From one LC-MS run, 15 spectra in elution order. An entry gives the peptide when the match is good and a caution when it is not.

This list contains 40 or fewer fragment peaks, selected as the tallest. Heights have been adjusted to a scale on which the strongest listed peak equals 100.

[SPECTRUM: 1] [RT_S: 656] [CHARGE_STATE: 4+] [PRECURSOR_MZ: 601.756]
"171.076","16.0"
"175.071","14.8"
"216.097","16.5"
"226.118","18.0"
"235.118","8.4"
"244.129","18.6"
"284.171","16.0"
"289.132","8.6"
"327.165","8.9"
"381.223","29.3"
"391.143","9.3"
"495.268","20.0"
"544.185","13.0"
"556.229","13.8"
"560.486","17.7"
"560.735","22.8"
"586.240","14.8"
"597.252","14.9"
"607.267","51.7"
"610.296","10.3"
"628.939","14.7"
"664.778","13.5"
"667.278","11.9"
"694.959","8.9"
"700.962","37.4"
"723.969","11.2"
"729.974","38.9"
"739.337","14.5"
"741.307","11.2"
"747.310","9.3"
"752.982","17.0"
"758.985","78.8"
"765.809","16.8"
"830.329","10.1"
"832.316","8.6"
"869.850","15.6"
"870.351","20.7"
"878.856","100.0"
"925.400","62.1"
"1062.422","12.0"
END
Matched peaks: 175.071 int SS, 216.097 b3, 235.118 int PH, 244.129 int DK, 284.171 y2, 289.132 int C(cam)K, 381.223 y3, 391.143 int SSTD, 495.268 y4, 544.185 int PESDD, 586.240 y15³⁺, 597.252 parent-NH3⁴⁺, 607.267 y10²⁺, 610.296 y5, 628.939 y16³⁺, 664.778 y11²⁺, 667.278 y17³⁺, 700.962 y18³⁺, 729.974 y19³⁺, 739.337 y6, 758.985 y20³⁺, 765.809 y13²⁺, 830.329 y14²⁺, 869.850 y15-H2O²⁺, 870.351 y15-NH3²⁺, 878.856 y15²⁺, 925.400 y8
Top candidate: GASSTDKPESDDC(cam)KGEEDNPHK with an M+1 precursor
Est. probability: 0.99
Next best: none found
Chemical formula: C94H147N29O43S

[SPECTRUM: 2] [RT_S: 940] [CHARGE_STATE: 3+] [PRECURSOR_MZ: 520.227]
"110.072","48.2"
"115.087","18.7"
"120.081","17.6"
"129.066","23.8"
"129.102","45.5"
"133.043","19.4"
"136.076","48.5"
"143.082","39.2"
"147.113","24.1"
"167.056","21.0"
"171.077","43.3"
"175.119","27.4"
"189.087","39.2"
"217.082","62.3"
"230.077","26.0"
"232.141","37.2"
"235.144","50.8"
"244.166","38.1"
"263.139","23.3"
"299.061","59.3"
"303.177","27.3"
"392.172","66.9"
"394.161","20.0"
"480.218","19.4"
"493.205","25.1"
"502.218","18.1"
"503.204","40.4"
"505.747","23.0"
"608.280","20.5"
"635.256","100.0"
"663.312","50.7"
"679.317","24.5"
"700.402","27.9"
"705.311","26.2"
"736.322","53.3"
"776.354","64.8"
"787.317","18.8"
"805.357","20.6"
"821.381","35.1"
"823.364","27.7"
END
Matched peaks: 110.072 imm. H, 133.043 imm. C(cam), 175.119 y1, 230.077 b2, 232.141 y2, 392.172 y3, 480.218 b4, 502.218 y4-H2O, 503.204 y4-NH3, 608.280 b5, 635.256 y5, 679.317 b6, 805.357 b8-H2O, 823.364 b8
Top candidate: N(deam)NLHQAGSTDQC(cam)GR
Est. probability: 0.80
Next best: NN(deam)LHQAGSTDQC(cam)GR (prob. 0.20)

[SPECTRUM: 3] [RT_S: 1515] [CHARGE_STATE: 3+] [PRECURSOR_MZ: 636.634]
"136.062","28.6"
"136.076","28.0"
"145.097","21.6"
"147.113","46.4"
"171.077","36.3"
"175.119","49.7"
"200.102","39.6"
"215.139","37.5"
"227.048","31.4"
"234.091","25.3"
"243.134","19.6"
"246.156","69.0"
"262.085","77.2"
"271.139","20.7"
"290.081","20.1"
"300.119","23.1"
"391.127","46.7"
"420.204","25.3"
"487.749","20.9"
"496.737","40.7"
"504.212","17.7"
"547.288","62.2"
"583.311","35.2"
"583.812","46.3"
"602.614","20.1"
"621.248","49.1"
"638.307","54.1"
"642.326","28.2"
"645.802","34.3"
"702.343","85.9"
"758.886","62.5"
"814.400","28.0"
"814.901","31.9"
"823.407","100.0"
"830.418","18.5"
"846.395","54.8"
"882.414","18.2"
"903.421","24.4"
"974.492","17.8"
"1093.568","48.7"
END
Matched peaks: 147.113 y1, 215.139 int EI-CO, 234.091 a2, 243.134 int EI, 262.085 b2, 290.081 int C(cam)E, 391.127 b3, 487.749 y8²⁺, 504.212 b4, 602.614 y15³⁺, 621.248 y5, 645.802 y11²⁺, 702.343 y12²⁺, 758.886 y13²⁺, 814.400 y14-H2O²⁺, 814.901 y14-H2O²⁺+i, 823.407 y14²⁺, 846.395 y7, 903.421 y15²⁺, 974.492 y8
Top candidate: TC(cam)EILNSDKPKPC(cam)GC(cam)K with an M+1 precursor
Est. probability: 0.99
Next best: none found
Chemical formula: C77H131N23O27S3

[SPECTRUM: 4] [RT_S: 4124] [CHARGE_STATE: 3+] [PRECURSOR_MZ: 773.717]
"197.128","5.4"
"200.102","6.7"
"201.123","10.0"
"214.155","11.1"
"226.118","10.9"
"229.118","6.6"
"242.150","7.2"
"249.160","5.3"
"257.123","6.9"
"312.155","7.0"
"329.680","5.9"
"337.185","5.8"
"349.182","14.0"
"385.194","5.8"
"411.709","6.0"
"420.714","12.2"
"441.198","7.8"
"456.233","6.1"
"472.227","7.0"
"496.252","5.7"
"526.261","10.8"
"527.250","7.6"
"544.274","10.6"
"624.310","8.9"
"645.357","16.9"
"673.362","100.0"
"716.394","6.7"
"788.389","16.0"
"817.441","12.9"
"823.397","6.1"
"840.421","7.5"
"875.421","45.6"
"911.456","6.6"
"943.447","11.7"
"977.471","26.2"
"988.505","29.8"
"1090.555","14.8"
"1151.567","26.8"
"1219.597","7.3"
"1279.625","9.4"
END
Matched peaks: 200.102 int QA, 201.123 int IS, 214.155 a2, 226.118 int PQ, 242.150 b2, 257.123 int QQ, 312.155 b3-NH3, 337.185 y6²⁺, 349.182 y3, 496.252 int PQAAQ, 526.261 b5-H2O, 527.250 b5-NH3, 544.274 b5, 624.310 int PQAAQQ, 673.362 y6, 788.389 y7, 823.397 b8-NH3, 840.421 b8, 875.421 y8, 911.456 b9, 988.505 y9, 1151.567 y10, 1279.625 y11
Top candidate: QISTNPQAAQQYLSDPNISSR with an M+1 precursor
Est. probability: 0.99
Next best: none found
Chemical formula: C97H156N30O36

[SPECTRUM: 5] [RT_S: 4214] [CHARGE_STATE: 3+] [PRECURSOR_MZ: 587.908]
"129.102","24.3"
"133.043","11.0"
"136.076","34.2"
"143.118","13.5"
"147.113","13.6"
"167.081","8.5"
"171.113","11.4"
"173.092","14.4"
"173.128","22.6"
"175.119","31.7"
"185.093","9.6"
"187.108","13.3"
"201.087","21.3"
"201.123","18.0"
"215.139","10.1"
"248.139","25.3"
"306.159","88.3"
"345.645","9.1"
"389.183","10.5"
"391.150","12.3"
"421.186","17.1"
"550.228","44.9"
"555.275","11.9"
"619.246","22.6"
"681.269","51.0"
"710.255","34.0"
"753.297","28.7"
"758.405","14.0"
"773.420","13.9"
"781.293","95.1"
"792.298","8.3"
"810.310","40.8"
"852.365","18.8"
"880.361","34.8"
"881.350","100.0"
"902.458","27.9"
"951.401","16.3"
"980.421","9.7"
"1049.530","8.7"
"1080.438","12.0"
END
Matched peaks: 133.043 imm. C(cam), 136.076 imm. Y, 143.118 int AV-CO, 171.113 int AV, 173.092 int AE-CO, 175.119 y1, 201.087 int AE, 306.159 y2, 391.150 b6²⁺, 421.186 y3, 550.228 b4, 681.269 y5, 710.255 b5, 753.297 a6, 781.293 b6, 792.298 y6-H2O, 810.310 y6, 852.365 a7, 880.361 b7, 881.350 y7, 951.401 b8, 980.421 y8, 1080.438 b9
Top candidate: DRYDC(cam)AVAEMEDMR with an M+1 precursor
Est. probability: 0.99
Next best: none found
Chemical formula: C69H109N21O27S3

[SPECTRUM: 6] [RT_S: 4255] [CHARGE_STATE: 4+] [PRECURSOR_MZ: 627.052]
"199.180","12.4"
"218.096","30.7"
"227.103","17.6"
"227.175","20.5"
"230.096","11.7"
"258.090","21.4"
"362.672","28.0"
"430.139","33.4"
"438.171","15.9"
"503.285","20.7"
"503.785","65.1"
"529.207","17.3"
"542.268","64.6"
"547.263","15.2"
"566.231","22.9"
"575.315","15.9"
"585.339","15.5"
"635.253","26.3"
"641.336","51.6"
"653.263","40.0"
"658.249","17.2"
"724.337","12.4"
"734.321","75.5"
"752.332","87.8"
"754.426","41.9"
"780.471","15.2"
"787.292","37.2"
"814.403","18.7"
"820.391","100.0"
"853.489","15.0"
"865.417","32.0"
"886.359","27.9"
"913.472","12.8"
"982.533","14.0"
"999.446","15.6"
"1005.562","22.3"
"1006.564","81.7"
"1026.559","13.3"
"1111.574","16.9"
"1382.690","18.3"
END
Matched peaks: 230.096 int PC(cam)-CO, 258.090 int PC(cam), 430.139 int PC(cam)GD, 438.171 b4, 529.207 int PC(cam)GDV, 542.268 y5, 547.263 y15³⁺, 566.231 b5, 635.253 b6-H2O, 641.336 y6, 653.263 b6, 658.249 int PC(cam)GDVE, 724.337 a7, 734.321 b7-H2O, 752.332 b7, 754.426 y7, 820.391 y15²⁺, 853.489 y8, 865.417 b8, 982.533 y9, 1111.574 y10, 1382.690 y13
Top candidate: DNAHQSVIPC(cam)GDVEEVLVGNSHK with an M+1 precursor
Est. probability: 0.99
Next best: none found
Chemical formula: C104H166N32O38S

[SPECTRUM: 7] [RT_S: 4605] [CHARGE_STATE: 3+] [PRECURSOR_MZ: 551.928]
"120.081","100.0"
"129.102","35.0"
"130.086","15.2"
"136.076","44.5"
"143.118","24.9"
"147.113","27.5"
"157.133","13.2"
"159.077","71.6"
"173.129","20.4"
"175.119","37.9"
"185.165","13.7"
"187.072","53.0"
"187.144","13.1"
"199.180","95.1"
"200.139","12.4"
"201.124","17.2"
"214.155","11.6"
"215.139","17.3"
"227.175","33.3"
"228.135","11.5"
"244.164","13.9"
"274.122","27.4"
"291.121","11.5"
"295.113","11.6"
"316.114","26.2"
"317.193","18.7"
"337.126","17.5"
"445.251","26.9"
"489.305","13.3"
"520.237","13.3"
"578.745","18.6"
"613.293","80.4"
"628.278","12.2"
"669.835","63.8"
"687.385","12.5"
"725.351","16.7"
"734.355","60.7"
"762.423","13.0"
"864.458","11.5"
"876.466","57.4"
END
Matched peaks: 159.077 a2, 175.119 y1, 187.072 b2, 316.114 b3, 317.193 y3, 445.251 y4, 613.293 y11²⁺, 669.835 y12²⁺, 687.385 y6, 725.351 b7-H2O, 734.355 y13²⁺
Top candidate: DAEISNLSDELQAAR with a sodium ion in place of a proton (+21.982 Da) (unlocalised)
Est. probability: 0.90
Next best: none found

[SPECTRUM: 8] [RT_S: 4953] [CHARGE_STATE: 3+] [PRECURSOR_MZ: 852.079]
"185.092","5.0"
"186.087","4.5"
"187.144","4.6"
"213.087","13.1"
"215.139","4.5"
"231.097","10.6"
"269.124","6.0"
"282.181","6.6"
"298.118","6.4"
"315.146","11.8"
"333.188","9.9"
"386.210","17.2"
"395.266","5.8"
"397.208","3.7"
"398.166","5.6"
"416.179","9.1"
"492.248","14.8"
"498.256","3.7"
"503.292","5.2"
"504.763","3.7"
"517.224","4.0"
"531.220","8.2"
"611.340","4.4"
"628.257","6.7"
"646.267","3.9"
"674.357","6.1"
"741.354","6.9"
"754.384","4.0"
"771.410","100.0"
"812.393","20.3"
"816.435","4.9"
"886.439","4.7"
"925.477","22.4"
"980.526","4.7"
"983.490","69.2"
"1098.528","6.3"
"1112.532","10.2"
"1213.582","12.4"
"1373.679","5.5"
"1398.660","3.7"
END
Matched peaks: 185.092 int DP-CO, 186.087 int GQ, 187.144 int IT-CO, 213.087 int DP, 215.139 int IT, 231.097 int TE, 269.124 int PGN, 282.181 int PLA, 298.118 b2-NH3, 315.146 b2, 333.188 y3, 386.210 y8²⁺, 395.266 int PLAI, 397.208 int DPLA, 416.179 int TEGQ, 492.248 y10²⁺, 503.292 y5, 531.220 b4, 674.357 y7, 741.354 b6, 754.384 y8-NH3, 771.410 y8, 812.393 b7, 886.439 y9, 925.477 b8, 983.490 y10, 1112.532 y11, 1213.582 y12, 1398.660 y14
Top candidate: WQTDPLAITEGQTEPDPGNGISAR with an M+1 precursor
Est. probability: 0.99
Next best: none found
Chemical formula: C109H169N31O40

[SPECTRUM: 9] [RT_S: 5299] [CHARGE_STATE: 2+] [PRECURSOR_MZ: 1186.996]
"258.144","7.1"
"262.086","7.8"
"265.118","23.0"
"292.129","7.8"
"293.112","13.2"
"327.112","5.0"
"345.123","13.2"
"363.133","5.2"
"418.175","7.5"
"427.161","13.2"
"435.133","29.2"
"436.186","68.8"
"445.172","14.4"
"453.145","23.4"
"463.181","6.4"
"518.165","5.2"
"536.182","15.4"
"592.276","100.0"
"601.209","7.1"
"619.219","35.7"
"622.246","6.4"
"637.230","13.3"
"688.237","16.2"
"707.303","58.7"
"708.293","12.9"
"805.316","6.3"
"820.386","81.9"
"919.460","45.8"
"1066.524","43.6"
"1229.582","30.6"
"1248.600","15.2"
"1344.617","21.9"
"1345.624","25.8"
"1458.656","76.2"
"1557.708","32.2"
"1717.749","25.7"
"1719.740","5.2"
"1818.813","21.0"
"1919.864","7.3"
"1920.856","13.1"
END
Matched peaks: 258.144 y2-H2O, 262.086 int C(cam)T, 265.118 a2, 293.112 b2, 345.123 int C(cam)TT-H2O, 363.133 int C(cam)TT, 418.175 y3-H2O, 435.133 b3-H2O, 436.186 y3, 453.145 b3, 536.182 b4-H2O, 592.276 y5, 637.230 b5-H2O, 707.303 y6, 820.386 y7, 919.460 y8, 1066.524 y9, 1229.582 y10, 1344.617 y11, 1345.624 y11+i, 1458.656 y12, 1557.708 y13, 1717.749 y14, 1818.813 y15, 1919.864 y16, 1920.856 y16+i
Top candidate: EYC(cam)TTC(cam)VNDYFVLDGVC(cam)EK with an M+1 precursor
Est. probability: 0.99
Next best: none found
Chemical formula: C101H150N24O36S3

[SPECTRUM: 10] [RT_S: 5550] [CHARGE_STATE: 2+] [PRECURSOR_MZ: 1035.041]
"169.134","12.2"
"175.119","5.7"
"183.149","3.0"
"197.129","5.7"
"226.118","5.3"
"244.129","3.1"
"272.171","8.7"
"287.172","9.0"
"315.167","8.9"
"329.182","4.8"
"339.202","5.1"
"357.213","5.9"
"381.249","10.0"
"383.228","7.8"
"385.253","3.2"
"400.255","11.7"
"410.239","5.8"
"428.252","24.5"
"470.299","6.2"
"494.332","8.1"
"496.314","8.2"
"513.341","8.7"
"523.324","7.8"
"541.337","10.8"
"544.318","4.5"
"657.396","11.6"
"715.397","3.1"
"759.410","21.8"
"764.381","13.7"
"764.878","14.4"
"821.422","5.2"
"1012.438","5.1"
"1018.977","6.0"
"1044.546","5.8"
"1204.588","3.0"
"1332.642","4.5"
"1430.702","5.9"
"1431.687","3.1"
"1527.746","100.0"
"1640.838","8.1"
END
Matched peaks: 175.119 y1, 226.118 int PGA, 244.129 int SGV, 272.171 y2, 287.172 a4, 315.167 b4, 339.202 int LPGA, 357.213 int SGVL, 381.249 int LLPG, 385.253 y3, 400.255 a5, 410.239 b5-H2O, 428.252 b5, 513.341 a6, 523.324 b6-H2O, 541.337 b6, 715.397 y6, 764.381 y14²⁺, 764.878 y14²⁺+i, 1044.546 y9, 1430.702 y13, 1527.746 y14, 1640.838 y15
Top candidate: ASGVLLPGAEESLEC(cam)GIIPR with an M+1 precursor
Est. probability: 0.90
Next best: none found
Chemical formula: C89H150N24O30S

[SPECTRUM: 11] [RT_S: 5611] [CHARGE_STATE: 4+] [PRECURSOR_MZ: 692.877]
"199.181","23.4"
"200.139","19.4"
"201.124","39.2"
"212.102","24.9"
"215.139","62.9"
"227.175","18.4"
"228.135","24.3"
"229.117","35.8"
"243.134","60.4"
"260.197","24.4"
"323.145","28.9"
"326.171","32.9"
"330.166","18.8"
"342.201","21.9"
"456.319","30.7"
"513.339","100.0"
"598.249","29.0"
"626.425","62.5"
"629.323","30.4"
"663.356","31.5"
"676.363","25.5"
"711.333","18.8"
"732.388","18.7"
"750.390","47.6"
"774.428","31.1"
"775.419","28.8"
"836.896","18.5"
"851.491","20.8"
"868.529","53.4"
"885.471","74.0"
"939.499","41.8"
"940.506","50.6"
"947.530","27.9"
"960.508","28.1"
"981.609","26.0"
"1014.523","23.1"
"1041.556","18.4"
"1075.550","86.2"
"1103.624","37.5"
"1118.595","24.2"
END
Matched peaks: 260.197 y2, 326.171 int PLD, 456.319 y4, 513.339 y5, 598.249 int PNQEE, 626.425 y6, 663.356 b7, 711.333 int PNQEEL, 732.388 b8-H2O, 750.390 b8, 836.896 b16²⁺, 851.491 y8-NH3, 868.529 y8, 981.609 y9, 1075.550 b11
Top candidate: VGQAHGISPLDPNQEELLNQLGPVLK with an M+2 precursor
Est. probability: 0.90
Next best: none found
Chemical formula: C122H200N34O39

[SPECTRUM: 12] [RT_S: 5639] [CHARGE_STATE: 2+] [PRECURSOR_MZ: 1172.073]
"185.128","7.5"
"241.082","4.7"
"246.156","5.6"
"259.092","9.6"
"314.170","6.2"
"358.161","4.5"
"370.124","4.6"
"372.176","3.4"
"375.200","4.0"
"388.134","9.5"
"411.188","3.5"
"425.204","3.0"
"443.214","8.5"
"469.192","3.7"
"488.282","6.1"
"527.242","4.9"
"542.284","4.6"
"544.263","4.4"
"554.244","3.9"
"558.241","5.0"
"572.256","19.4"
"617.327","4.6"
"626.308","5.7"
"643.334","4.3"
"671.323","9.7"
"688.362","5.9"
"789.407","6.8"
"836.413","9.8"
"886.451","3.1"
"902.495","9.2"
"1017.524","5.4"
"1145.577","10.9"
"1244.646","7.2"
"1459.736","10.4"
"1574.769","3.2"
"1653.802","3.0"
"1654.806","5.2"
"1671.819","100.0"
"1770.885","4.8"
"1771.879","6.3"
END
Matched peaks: 185.128 b2, 241.082 int EE-H2O, 246.156 y2, 259.092 int EE, 314.170 b3, 358.161 int EEV, 370.124 int EEE-H2O, 372.176 int LEE, 375.200 y3, 388.134 int EEE, 425.204 b4-H2O, 443.214 b4, 488.282 y4, 527.242 int PDSQV, 544.263 a5, 554.244 b5-H2O, 572.256 b5, 617.327 y5, 643.334 a6, 671.323 b6, 688.362 y6, 789.407 y7, 836.413 y15²⁺, 902.495 y8, 1017.524 y9, 1145.577 y10, 1244.646 y11, 1459.736 y13, 1574.769 y14, 1653.802 y15-H2O, 1654.806 y15-H2O+i, 1671.819 y15, 1770.885 y16, 1771.879 y16+i
Top candidate: ALEEEVPDSQVQDLTAELEAR with an M+1 precursor
Est. probability: 0.99
Next best: none found
Chemical formula: C98H160N26O40

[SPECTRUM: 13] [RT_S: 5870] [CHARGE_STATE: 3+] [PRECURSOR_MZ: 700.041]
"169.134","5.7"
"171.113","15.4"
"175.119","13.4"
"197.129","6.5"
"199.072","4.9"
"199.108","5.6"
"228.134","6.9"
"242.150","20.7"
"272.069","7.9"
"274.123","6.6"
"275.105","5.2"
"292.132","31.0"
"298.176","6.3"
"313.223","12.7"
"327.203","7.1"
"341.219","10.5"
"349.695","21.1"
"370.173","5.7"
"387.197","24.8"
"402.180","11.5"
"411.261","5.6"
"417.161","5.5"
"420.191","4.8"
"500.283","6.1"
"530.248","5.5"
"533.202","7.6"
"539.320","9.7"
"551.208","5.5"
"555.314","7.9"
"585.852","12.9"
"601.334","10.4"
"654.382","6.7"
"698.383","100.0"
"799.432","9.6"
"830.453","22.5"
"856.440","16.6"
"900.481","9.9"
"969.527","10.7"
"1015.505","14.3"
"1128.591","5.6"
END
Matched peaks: 171.113 b2, 175.119 y1, 199.108 int TP, 228.134 int GAV, 242.150 b3, 313.223 a4, 327.203 int GAVV, 341.219 b4, 349.695 y6²⁺, 370.173 y3-NH3, 387.197 y3, 417.161 int DVSD, 500.283 y4, 555.314 b6, 601.334 y5, 654.382 b7, 698.383 y6, 799.432 y7, 856.440 b9, 900.481 y8, 969.527 b10, 1015.505 y9, 1128.591 y10
Top candidate: IGAVVDVSDIIDTTPTIPDR with an M+1 precursor
Est. probability: 0.99
Next best: none found
Chemical formula: C91H153N23O33

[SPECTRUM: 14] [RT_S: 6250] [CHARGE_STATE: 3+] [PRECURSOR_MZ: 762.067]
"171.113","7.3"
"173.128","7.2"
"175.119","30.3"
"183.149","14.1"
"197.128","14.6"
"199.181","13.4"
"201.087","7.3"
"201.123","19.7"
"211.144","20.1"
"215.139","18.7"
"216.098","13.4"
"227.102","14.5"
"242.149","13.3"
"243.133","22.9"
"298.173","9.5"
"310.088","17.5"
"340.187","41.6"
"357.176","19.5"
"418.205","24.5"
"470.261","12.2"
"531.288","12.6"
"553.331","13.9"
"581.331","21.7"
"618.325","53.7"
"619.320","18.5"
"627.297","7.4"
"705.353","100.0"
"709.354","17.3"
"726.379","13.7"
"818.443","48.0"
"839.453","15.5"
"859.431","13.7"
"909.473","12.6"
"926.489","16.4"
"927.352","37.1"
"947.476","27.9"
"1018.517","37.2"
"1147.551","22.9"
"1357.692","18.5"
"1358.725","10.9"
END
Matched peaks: 171.113 int LG, 173.128 int IS-CO, 175.119 y1, 183.149 int PL-CO, 201.087 int EA, 201.123 int IS, 211.144 int PL, 215.139 a2, 242.149 int QI, 243.133 b2, 340.187 int PLE, 357.176 b3, 418.205 y3, 470.261 b4, 531.288 y4, 618.325 y5, 705.353 y6, 709.354 b7-NH3, 726.379 b7, 818.443 y7, 839.453 b8, 909.473 b9-NH3, 926.489 b9, 947.476 y8, 1018.517 y9, 1147.551 y10, 1357.692 y12
Top candidate: IENLGAQISPLEAELSSLQDR with an M+1 precursor
Est. probability: 0.99
Next best: none found
Chemical formula: C97H163N27O36

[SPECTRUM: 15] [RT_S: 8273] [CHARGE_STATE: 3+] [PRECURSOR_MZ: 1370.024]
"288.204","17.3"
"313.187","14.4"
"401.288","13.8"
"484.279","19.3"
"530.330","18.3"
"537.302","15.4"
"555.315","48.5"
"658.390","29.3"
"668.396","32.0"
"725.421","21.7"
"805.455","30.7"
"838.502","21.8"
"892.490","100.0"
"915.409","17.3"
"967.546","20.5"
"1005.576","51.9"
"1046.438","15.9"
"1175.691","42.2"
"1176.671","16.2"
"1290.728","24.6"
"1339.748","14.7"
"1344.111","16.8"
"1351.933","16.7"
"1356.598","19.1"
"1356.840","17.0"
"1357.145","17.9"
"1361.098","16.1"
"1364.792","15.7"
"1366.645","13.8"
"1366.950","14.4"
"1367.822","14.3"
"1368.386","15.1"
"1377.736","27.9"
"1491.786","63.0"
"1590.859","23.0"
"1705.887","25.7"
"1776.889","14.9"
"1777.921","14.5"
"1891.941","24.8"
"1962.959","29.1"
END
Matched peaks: 288.204 y2, 313.187 int LQA, 401.288 y3, 484.279 b4, 530.330 y4, 537.302 b5-H2O, 555.315 b5, 658.390 y5, 668.396 b6, 725.421 b7, 805.455 y6, 838.502 b8, 892.490 y7, 967.546 b9, 1005.576 y8, 1175.691 y10, 1377.736 y12, 1491.786 y13, 1590.859 y14, 1705.887 y15, 1776.889 y16, 1891.941 y17, 1962.959 y18
Top candidate: EILQAIGLEPTDEELFTMIADADVNSDGLLSFQELLR with an M+2 precursor
Est. probability: 0.99
Next best: none found
Chemical formula: C181H289N43O63S

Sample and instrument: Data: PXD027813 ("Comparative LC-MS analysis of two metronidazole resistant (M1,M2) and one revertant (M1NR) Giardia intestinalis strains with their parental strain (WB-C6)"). Origin (species): Giardia lamblia ATCC 50803. Proteomic comparison of two UV-mutagenesis-derived, in vitro selected metronidazole-resistant Giardia intestinalis lines (M1, M2) and a spontaneous sensitive revertant (M1NR) with their parental line WB-C6, to find changes underlying metronidazole resistance. Four replicates per line were grown without metronidazole; M1 was also grown with 20 µM metronidazole. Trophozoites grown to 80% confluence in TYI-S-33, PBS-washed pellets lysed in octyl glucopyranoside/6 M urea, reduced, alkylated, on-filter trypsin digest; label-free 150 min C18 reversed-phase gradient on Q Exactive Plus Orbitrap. Sample conditions: material: trophozoite cells; medium: TYI-S-33; strain: WB-C6; genotype: parental, metronidazole sensitive. The sample was digested using trypsin. Fragmentation by HCD; spectra measured on Q Exactive Plus.